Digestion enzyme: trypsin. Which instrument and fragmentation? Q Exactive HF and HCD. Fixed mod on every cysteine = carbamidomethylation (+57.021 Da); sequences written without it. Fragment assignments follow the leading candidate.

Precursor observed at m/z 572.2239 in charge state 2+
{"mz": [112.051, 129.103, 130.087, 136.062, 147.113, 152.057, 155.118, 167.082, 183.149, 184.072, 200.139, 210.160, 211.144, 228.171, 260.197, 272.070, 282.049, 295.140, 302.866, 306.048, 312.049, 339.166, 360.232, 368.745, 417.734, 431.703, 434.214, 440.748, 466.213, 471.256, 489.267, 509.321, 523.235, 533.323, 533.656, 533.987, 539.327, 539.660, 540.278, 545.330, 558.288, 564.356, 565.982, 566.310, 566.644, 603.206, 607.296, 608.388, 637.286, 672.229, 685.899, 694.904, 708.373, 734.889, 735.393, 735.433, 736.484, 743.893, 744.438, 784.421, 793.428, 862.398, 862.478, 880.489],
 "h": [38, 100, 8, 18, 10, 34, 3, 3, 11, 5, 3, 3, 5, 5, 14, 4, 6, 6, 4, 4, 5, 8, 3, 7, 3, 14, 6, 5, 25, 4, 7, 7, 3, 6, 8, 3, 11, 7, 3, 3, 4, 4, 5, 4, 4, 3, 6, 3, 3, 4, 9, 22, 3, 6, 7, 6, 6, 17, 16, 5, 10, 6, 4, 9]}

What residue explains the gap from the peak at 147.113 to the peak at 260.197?
Gap of 113.084 observed, consistent with residue mass 113.084 for leucine or isoleucine (L/I).

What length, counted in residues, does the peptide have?
10 amino acid residues.

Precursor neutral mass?
1142.433 Da, from (m/z − 1.00728) × 2.

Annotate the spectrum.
[(147.113, "y1 +K"), (260.197, "y2 +I"), (637.286, "y5 +M(ox)DD"), (862.398, "y7 +PQ"), (431.703, "y7²⁺"), (282.049, "b3 +GGS(ph)"), (129.103, "y1-H2O"), (130.087, "y1-NH3"), (466.213, "y8-H3PO4²⁺"), (184.072, "b3-H3PO4"), (523.235, "precursor-H3PO4²⁺")]

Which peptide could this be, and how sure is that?
GGS(ph)PQM(ox)DDIK [99%]

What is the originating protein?
Translation initiation factor eIF2B subunit epsilon (EIF2B5, Q13144), residues 542 to 551.

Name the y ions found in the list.
y1, y2, y5 and y7.

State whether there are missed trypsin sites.
Count: 0.